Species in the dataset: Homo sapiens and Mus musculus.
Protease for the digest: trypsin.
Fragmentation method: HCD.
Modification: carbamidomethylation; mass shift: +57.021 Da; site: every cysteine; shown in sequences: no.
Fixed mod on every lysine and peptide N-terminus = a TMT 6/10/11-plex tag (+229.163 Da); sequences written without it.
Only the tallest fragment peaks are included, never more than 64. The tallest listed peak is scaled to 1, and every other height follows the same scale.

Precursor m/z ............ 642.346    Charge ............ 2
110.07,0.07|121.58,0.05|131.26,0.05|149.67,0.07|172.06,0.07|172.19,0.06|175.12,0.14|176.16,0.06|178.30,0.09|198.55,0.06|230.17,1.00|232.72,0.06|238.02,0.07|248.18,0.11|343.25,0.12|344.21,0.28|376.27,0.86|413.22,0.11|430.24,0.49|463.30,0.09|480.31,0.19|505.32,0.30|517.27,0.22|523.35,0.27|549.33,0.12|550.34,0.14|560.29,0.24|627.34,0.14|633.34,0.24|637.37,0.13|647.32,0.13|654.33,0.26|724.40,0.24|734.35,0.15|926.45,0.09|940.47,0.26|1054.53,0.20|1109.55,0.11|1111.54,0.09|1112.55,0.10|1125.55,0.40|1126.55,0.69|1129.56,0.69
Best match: NSESSSSK
How sure: high
PTMs: only the fixed ones | Explained intensity: 40% | Backbone bonds with an ion: 6 of 7 | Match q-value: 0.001 | Order not fixed by the main ion series: S2-E3
Annotation:
230.17: cleaved tag
344.21: b1+
376.27: y1+
463.30: y2+
550.34: y3+
560.29: b3+
633.34: precursor-H2O++
637.37: y4+
647.32: b4+
724.40: y5+
734.35: b5+
940.47: y7+